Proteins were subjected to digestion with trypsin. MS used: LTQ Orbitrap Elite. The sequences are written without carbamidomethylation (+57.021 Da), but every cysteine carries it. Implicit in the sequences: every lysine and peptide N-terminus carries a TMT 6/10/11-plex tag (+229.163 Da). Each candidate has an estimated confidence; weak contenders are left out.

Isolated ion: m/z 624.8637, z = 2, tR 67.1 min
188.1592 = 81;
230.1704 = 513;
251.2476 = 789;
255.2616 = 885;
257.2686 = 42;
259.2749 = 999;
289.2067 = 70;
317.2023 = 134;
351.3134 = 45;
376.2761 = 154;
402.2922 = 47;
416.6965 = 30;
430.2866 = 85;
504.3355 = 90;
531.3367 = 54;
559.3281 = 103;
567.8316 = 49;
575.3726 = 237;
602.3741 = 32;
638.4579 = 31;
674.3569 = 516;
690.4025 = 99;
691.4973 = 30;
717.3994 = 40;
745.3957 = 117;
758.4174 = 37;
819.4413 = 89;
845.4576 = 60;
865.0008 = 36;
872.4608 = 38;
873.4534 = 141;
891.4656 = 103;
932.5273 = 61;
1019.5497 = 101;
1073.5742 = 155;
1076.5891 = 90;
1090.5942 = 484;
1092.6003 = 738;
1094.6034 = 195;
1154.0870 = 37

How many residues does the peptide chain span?
Peptide length = 7 residues.

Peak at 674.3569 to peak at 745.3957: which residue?
The separation is 71.0388, consistent with alanine (A) at residue mass 71.0371.

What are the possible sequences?
  SLEDAQK | 0.99

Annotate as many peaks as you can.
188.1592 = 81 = ?;
230.1704 = 513 = whole tag;
251.2476 = 789 = ?;
255.2616 = 885 = ?;
257.2686 = 42 = ?;
259.2749 = 999 = ?;
289.2067 = 70 = a1;
317.2023 = 134 = b1;
351.3134 = 45 = ?;
376.2761 = 154 = y1;
402.2922 = 47 = a2;
416.6965 = 30 = ?;
430.2866 = 85 = b2;
504.3355 = 90 = y2;
531.3367 = 54 = a3;
559.3281 = 103 = b3;
567.8316 = 49 = ?;
575.3726 = 237 = y3;
602.3741 = 32 = ?;
638.4579 = 31 = ?;
674.3569 = 516 = b4;
690.4025 = 99 = y4;
691.4973 = 30 = ?;
717.3994 = 40 = a5;
745.3957 = 117 = b5;
758.4174 = 37 = ?;
819.4413 = 89 = y5;
845.4576 = 60 = a6;
865.0008 = 36 = ?;
872.4608 = 38 = ?;
873.4534 = 141 = b6;
891.4656 = 103 = ?;
932.5273 = 61 = y6;
1019.5497 = 101 = ?;
1073.5742 = 155 = ?;
1076.5891 = 90 = ?;
1090.5942 = 484 = ?;
1092.6003 = 738 = ?;
1094.6034 = 195 = ?;
1154.0870 = 37 = ?